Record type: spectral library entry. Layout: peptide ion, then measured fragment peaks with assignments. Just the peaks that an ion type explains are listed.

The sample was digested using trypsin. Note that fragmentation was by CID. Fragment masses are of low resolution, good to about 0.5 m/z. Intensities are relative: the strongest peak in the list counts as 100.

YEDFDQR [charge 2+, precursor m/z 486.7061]
265.1	29	a2
293.1	32	b2
303.2	25	y2
380.3	5	a3
405.2	3	y6 2+
408.2	10	b3
418.2	7	y3
477.6	22	prec-H2O 2+
527.3	3	a4
555.3	3	b4
565.3	13	y4
566.4	1	y4 iso1
670.3	21	b5
671.3	3	b5 iso1
680.4	100	y5
681.3	16	y5 iso1
809.4	7	y6
810.4	2	y6 iso1
Chance of being right: 0.99

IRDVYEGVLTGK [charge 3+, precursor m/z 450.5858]
287.7	15	y6 2+
305.3	29	y3
388.7	86	b6 2+
417.1	100	b7 2+
433.9	16	y8 2+
466.8	45	b8 2+
484.3	18	b4
523.3	27	b9 2+
574.3	96	y6
647.3	35	b5
703.5	32	y7
776.4	13	b6
833.4	15	b7
Chance of being right: 0.99

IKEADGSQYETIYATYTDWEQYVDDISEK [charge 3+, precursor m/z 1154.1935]
476.3	13	y4
591.2	11	y5
706.3	50	y6
707.4	15	y6 iso1
805.5	33	y7
829.5	12	b8
958.9	20	b17-H2O 2+
968.3	86	b17 2+ or y8
992.5	15	b9
1025.6	38	b18 2+
1063.4	36	y17 2+
1079.5	16	y9-NH3
1096.5	41	y9
1097.6	15	y9 iso1
1121.5	15	b10
1225.7	72	y10
1226.6	19	y10 iso1
1238.1	18	b21-H2O 2+
1247.3	54	b21 2+
1317.7	10	b12-H2O
1319.7	15	b22-H2O 2+
1335.7	47	b12
1336.7	15	b12 iso1
1369.1	26	b23-H2O 2+
1411.6	41	y11
1412.7	32	y11 iso1
1436.1	41	b24 2+
1453.0	25	y24 2+
1493.6	30	b25 2+
1498.8	35	b13
1499.8	20	b13 iso1
1526.6	60	y12
1527.7	23	y12 iso1
1549.9	100	b26 2+
1569.8	23	b14
1627.7	63	y13
1628.8	44	y13 iso1
1658.0	21	b28 2+
1790.7	12	y14
1833.8	12	b16
1834.8	14	b16 iso1
1891.9	18	y15
1962.8	13	y16
Chance of being right: 0.99

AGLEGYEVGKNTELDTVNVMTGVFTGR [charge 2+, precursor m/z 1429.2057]
480.4	21	y4
481.4	9	y4 iso1
636.5	13	y6
737.3	25	y7
738.5	9	y7 iso1
819.4	8	b8
868.6	52	y8
869.5	10	y8 iso1
876.5	10	b9
967.8	21	y9
968.7	15	y9 iso1
986.7	9	b10-H2O
1004.6	18	b10
1081.5	75	y10
1082.7	30	y10 iso1
1118.6	12	b11
1134.3	9	y21 2+
1180.9	27	y11
1215.8	7	y22 2+
1244.4	61	y23 2+
1281.8	100	y12
1282.8	58	y12 iso1
1309.0	11	y24 2+
1331.7	8	b13-NH3
1348.6	15	b13
1365.2	10	y25 2+
1394.1	15	y26 2+
1396.7	56	y13
1397.7	37	y13 iso1
1509.8	45	y14
1510.9	18	y14 iso1
1559.9	7	b15-NH3
1576.8	67	b15
1577.8	32	b15 iso1
1639.0	28	y15
1639.9	31	y15 iso1
1722.9	12	y16-NH3
1739.8	34	y16
1741.0	16	y16 iso1
1758.9	7	b17-H2O
1760.1	9	b17-NH3
1854.0	46	y17
1890.7	7	b18
1982.0	14	y18
1983.0	10	y18 iso1
1989.9	9	b19
Chance of being right: 0.99

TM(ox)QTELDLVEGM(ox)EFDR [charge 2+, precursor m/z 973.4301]
377.1	4	b3
437.3	4	y3
478.2	5	b4
566.3	11	y4
589.2	4	b5-H2O
607.2	6	b5
702.3	10	b6-H2O
713.4	4	y5
720.4	6	b6
770.4	53	y6
771.4	22	y6 iso1
817.4	6	b7-H2O
818.5	4	b7-H2O iso1
835.4	16	b7
836.4	6	b7 iso1
849.6	11	y14 2+
899.4	100	y7
900.4	35	y7 iso1
948.4	17	b8
949.4	9	b8 iso1
964.4	6	prec-H2O 2+
998.5	37	y8
999.5	19	y8 iso1
1029.5	16	b9-H2O
1030.6	10	b9-H2O iso1
1047.5	35	b9
1048.6	9	b9 iso1
1111.6	19	y9
1112.6	12	y9 iso1
1176.6	19	b10
1177.6	6	b10 iso1
1226.6	28	y10
1227.7	20	y10 iso1
1233.6	3	b11
1339.6	22	y11
1340.7	19	y11 iso1
1380.7	5	b12
1468.7	10	y12
1469.7	7	y12 iso1
1509.8	3	b13
1569.9	10	y13
1570.9	7	y13 iso1
1697.8	3	y14
Chance of being right: 0.99

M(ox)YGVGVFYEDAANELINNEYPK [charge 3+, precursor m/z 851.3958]
244.1	5	y2
407.2	13	y3
408.3	3	y3 iso1
536.3	4	y4
623.3	16	b6
650.4	9	y5
752.4	3	b7-H2O
764.4	44	y6
765.4	12	y6 iso1
770.4	11	b7
771.4	3	b7 iso1
782.1	64	b14 2+
810.6	2	y14 2+
838.6	10	b15 2+
877.5	35	y7
878.5	11	y7 iso1
892.2	3	y15 2+
895.1	16	b16 2+
933.5	9	b8
934.5	5	b8 iso1
952.2	5	b17 2+
990.6	17	y8
991.6	7	y8 iso1
1009.3	13	b18 2+
1043.5	3	y18 2+
1062.6	10	b9
1063.5	3	b9 iso1
1064.9	8	b19-H2O 2+
1073.8	100	b19 2+
1119.7	4	y9
1120.5	2	y9 iso1
1121.6	3	y20 2+
1146.4	9	b20-H2O 2+
1155.3	62	b20 2+
1233.7	4	y10
1234.6	3	y10 iso1
1248.6	6	b11
1249.6	4	b11 iso1
1319.5	13	b12
1320.7	7	b12 iso1
1433.6	3	b13
1562.8	8	b14
1563.7	4	b14 iso1
1675.9	6	b15
1676.8	5	b15 iso1
1771.9	2	b16-NH3
1788.9	7	b16
1789.9	6	b16 iso1
Chance of being right: 0.99